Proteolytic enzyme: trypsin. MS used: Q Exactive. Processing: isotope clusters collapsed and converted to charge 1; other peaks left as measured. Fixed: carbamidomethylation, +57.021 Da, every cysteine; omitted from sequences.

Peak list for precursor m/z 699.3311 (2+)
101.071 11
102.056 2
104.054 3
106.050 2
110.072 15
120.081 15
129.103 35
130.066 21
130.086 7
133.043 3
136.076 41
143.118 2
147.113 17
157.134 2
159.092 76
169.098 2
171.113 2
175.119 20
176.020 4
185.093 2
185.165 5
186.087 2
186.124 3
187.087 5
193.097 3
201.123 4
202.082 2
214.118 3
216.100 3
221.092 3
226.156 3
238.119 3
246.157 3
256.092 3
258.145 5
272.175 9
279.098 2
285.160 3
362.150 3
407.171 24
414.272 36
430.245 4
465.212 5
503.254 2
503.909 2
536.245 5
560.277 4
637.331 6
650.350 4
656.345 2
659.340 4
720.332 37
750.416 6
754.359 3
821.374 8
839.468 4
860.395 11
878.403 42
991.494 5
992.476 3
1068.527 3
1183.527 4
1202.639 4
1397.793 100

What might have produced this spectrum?
GYWIGTPSACTGK [high]

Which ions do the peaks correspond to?
immonium W 159.092
y(9) 878.403
immonium Y 136.076
y(7) 720.332
y(1)-H2O 129.103
b(3) 407.171
y(1) 147.113
y(9)-H2O 860.395
y(8) 821.374
y(1)-NH3 130.086
y(10) 991.494
y(5) 536.245
y(4) 465.212
immonium C(cam) 133.043
a(2) 193.097
b(2) 221.092
y(2)-H2O 186.124
int IG-CO 143.118
int PS 185.093
int IG 171.113